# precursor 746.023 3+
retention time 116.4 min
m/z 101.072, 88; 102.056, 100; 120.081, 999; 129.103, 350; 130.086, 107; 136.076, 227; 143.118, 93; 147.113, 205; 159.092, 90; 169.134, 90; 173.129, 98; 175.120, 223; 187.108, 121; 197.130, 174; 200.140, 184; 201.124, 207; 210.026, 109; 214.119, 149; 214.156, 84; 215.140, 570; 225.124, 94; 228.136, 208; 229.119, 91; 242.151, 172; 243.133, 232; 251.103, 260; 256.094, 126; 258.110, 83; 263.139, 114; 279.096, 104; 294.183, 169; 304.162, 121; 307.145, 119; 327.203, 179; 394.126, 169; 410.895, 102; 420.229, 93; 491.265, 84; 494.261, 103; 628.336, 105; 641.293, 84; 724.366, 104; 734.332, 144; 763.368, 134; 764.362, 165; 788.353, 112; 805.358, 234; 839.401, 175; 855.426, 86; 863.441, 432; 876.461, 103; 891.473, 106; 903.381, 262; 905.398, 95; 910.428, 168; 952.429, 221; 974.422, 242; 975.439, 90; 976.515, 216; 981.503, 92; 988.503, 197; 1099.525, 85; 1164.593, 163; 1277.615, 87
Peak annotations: 147.113 is y1+ +K, 294.183 is y2+ +F, 494.261 is y4+ +EA, 641.293 is y5+ +M[+15.9949], 788.353 is y6+ +F, 903.381 is y7+ +D, 974.422 is y8+ +A, 243.133 is b2+ +EL, 129.103 is y1-H2O+, 130.086 is y1-NH3+, 724.366 is y6-CH4SO+, 910.428 is y8-CH4SO+, 225.124 is b2-H2O+, 839.401 is b7-NH3+, 102.056 is a1+, 215.140 is a2+, 101.072 is imm(Q), 120.081 is imm(F)
Ranked matches:
* ELLQEKDTGTFADFM[+15.9949]EAFK, probability 90%
Calculated mass: 2235.0406 Da
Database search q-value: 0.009
Protein: Sulfhydryl light chain (DPMN_131755, A0A9D4JBG8)
Order taken from the database: E1-L2, L3-F11, E16-A17

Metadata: Sample species: Dreissena rostriformis bugensis. Quagga mussels (Dreissena bugensis) were exposed for nine days to microplastic particles of polyamide, polyethylene terephthalate, polystyrene or polylactic acid, or to ground mussel shell as a natural particle control. Behaviour, antioxidant enzyme activity and the digestive gland proteome were compared between exposure groups. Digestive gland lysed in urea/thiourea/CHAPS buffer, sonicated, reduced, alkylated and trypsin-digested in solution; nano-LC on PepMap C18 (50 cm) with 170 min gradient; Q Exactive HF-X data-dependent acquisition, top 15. Sample details: material: digestive gland. Enzymatic digestion was performed using trypsin. Mass spectrometer used: Q Exactive HF-X.